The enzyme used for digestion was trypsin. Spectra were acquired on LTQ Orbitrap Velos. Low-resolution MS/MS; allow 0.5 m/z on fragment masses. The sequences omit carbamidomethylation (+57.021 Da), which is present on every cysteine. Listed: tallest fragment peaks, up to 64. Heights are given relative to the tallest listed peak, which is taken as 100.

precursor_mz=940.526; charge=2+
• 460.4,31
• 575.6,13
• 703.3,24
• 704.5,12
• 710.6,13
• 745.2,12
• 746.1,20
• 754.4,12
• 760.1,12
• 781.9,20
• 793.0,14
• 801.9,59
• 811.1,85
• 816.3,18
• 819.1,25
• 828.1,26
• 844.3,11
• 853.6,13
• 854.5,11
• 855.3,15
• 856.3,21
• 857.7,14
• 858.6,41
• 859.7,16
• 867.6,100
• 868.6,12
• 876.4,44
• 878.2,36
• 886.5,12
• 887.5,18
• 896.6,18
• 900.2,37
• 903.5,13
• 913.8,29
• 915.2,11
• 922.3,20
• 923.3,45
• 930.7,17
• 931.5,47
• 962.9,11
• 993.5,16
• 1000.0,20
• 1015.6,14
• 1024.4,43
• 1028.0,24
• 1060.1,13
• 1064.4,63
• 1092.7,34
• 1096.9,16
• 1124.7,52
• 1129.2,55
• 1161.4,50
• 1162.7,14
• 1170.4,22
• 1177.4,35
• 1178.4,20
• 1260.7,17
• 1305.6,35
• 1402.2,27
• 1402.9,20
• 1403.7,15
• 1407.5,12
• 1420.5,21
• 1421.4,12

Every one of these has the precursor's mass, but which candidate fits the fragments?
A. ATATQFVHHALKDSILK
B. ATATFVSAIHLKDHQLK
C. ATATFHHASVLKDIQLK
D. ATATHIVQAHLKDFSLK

Candidate A. Counting the matched b and y ions gives 21 for A, 5 for B, 5 for C and 4 for D.

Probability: 0.99
Fragment matches: b16 2+ (867.6) | b10 (1064.4) | y10 (1161.4) | precursor-H2O 2+ (931.5) | y9 (1024.4) | b11 (1177.4) | b12 (1305.6) | y4 (460.4) | y14 2+ (819.1) | y6 (703.3) | b13 (1420.5) | b8 (856.3) | b11 13C (1178.4) | y7 (816.3) | y8 (887.5) | y11 (1260.7) | b9 (993.5) | b13 13C (1421.4) | y12 (1407.5)